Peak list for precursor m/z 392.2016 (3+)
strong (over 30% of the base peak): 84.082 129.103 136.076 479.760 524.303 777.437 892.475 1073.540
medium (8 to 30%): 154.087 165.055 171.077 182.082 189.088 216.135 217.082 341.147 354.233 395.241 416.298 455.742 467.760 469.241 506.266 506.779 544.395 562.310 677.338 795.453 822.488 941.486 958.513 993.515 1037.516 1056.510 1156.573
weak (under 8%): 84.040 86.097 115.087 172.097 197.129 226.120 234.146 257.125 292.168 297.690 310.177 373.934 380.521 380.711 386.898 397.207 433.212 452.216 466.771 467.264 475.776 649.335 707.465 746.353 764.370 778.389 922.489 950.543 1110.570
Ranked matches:
* TDNRYKSKY (prob. 99%)
PTMs: none
Chemical formula: C51H79N15O17
Calculated mass: 1173.5778 Da
Error: +4.4 ppm
Bonds covered: 5 of 8
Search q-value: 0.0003
Taxon: Homo sapiens
Observed mass: 1173.583 Da
Annotated peaks: Imm-K-17 (84.082), Imm-Y (136.076), y1 (182.082), a2 (189.088), b2 (217.082), y2-18 (292.168), y2 (310.177), y3 (397.207), b7(2+) (433.212), y7(2+) (479.760), int NRYK (562.310), b6 (778.389), y7-17 (941.486), y7 (958.513), b8 (993.515), y8-17 (1056.510), y8 (1073.540)

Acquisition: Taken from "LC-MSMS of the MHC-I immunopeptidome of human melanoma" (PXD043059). Organism: Homo sapiens. Undigested sample; no protease applied. MS/MS acquired on orbitrap.